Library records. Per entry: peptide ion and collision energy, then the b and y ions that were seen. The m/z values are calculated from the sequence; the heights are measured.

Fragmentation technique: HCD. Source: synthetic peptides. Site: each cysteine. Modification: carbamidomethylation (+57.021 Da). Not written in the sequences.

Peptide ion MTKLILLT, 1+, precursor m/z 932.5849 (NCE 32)
233.095	9	b2
361.190	32	b3
474.274	100	b4
587.359	84	b5
700.443	69	b6
813.527	33	b7

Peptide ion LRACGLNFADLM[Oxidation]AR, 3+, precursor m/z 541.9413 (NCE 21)
175.119	1	y1
246.156	5	y2
253.641	4	y4++
279.644	1	b5++
311.155	6	y5++
336.187	7	b6++
346.673	11	y6++
393.208	30	b7++
420.208	17	y7++
466.742	52	b8++
477.229	10	y8++
501.260	3	b4
502.261	15	b9++
506.276	24	y4
558.282	10	b5
559.774	10	b10++
616.316	1	b11++
621.302	100	y5
671.366	28	b6
689.834	1	b12++
692.340	72	y6
755.866	1	y13++
785.409	47	b7
839.408	21	y7
932.477	14	b8
953.451	10	y8
1003.514	1	b9
1118.541	3	b10

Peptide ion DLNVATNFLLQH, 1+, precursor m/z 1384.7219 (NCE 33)
156.077	65	y1
229.118	12	b2
284.135	32	y2
343.161	70	b3
397.219	55	y3
442.230	58	b4
510.303	45	y4
513.267	39	b5
614.314	22	b6
657.372	27	y5
728.357	14	b7
771.415	26	y6
872.462	26	y7
875.426	100	b8
943.500	27	y8
988.510	20	b9
1042.568	4	y9
1101.594	8	b10
1156.611	3	y10

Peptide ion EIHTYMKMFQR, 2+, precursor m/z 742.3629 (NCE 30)
175.119	29	y1
303.178	5	y2
380.193	59	b3
450.246	16	y3
481.241	18	b4
552.770	6	y8++
581.286	26	y4
621.300	65	y9++
709.381	30	y5
840.422	54	y6
1003.485	76	y7
1104.533	100	y8
1241.592	15	y9

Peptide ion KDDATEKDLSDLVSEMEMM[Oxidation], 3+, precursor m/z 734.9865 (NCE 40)
166.053	100	y1
244.129	26	b2
297.094	74	y2
359.156	13	b3
430.193	9	b4
452.206	12	b8++
508.748	9	b9++
531.241	11	b5
552.264	6	b10++
609.778	45	b11++
660.284	24	b6
666.320	33	b12++
715.854	13	b13++
759.370	16	b14++
788.378	11	b7
903.405	12	b8
1016.490	9	b9
1103.521	6	b10
1218.548	11	b11

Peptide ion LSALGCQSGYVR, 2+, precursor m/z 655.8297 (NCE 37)
175.119	17	y1
201.123	11	b2
272.160	14	b3
274.187	5	y2
435.200	3	y7++
437.251	2	y3
463.711	1	y8++
494.272	10	y4
520.253	2	y9++
581.304	22	y5
709.363	19	y6
869.393	22	y7
926.415	100	y8
1039.499	22	y9
1110.536	14	y10
1197.568	10	y11

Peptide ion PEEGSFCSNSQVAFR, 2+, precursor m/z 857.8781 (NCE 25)
175.119	21	y1
227.103	59	b2
322.187	27	y2
356.145	54	b3
393.224	60	y3
413.167	21	b4
492.293	23	y4
500.199	18	b5
534.748	2	y9++
608.282	2	y10++
620.352	11	y5
647.267	17	b6
680.309	2	y12++
707.383	27	y6
744.830	32	y13++
807.298	11	b7
809.352	15	y14++
821.426	23	y7
894.330	6	b8
908.458	67	y8
1008.373	5	b9
1068.489	100	y9
1095.405	2	b10
1215.557	60	y10
1223.463	10	b11
1302.590	29	y11
1322.532	20	b12
1359.611	62	y12
1393.569	7	b13
1488.654	58	y13
1540.637	7	b14
1617.696	9	y14

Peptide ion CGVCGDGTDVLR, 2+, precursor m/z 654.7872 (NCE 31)
175.119	9	y1
218.059	53	b2
288.203	6	y2
317.128	67	b3
387.271	13	y3
477.158	6	b4
496.727	12	y9++
502.298	5	y4
534.180	1	b5
546.261	3	y10++
603.346	3	y5
649.207	2	b6
660.367	34	y6
775.394	13	y7
832.416	62	y8
922.303	1	b9
992.447	100	y9
1091.515	13	y10
1148.536	7	y11

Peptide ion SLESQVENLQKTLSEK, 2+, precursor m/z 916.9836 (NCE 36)
147.113	30	y1
201.123	100	b2
330.166	41	b3
363.187	54	y3
417.198	24	b4
476.271	32	y4
545.257	13	b5
577.319	46	y5
705.414	40	y6
833.473	21	y7
946.557	26	y8
1060.600	38	y9
1189.642	57	y10
1288.711	31	y11

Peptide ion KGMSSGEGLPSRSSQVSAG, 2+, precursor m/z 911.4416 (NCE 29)
147.076	3	y2
186.124	7	b2
234.108	5	y3
317.164	13	b3
333.177	3	y4
404.196	10	b4
491.228	10	b5
548.250	5	b6
594.296	4	b12++
677.292	23	b7
681.328	6	b14++
734.314	8	b8
745.357	44	b15++
791.401	4	y8
794.891	91	b16++
838.407	58	b17++
847.394	62	y18++
847.398	62	b9
873.926	48	b18++
878.433	8	y9
975.485	100	y10
1088.569	8	y11
1145.591	33	y12
1274.616	7	b13
1274.634	7	y13
1331.655	11	y14
1418.687	10	y15
1505.719	4	y16

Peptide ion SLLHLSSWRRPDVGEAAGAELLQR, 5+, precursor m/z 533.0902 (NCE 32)
175.119	23	y1
201.123	33	b2
208.634	4	y3++
265.176	7	y4++
303.178	49	y2
416.262	100	y3
445.254	4	b11+++
529.346	60	y4
578.641	24	b15+++
602.320	37	b16+++
625.999	30	b17+++
645.006	55	b18+++
658.388	28	y5
668.685	4	b19+++
724.891	10	b12++
867.458	35	b15++
902.976	33	b16++
938.495	9	b17++
967.006	62	b18++
1002.524	27	b19++
1067.045	12	b20++

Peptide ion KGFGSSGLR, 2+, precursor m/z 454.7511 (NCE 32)
175.119	14	y1
186.124	7	b2
288.203	1	y2
333.192	3	b3
345.224	2	y3
362.193	1	y7++
390.214	1	b4
432.257	6	y4
477.246	1	b5
519.289	9	y5
576.310	36	y6
621.299	2	b7
723.378	33	y7
734.383	2	b8
780.400	100	y8

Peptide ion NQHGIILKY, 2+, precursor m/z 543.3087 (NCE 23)
182.081	12	y1
243.109	26	b2
310.176	45	y2
332.182	1	b6++
380.168	18	b3
388.724	2	b7++
422.258	34	y7++
423.260	18	y3
437.189	6	b4
452.772	38	b8++
486.287	8	y8++
536.344	13	y4
550.273	26	b5
649.428	3	y5
663.357	48	b6
706.450	21	y6
776.441	100	b7
843.509	42	y7
904.536	6	b8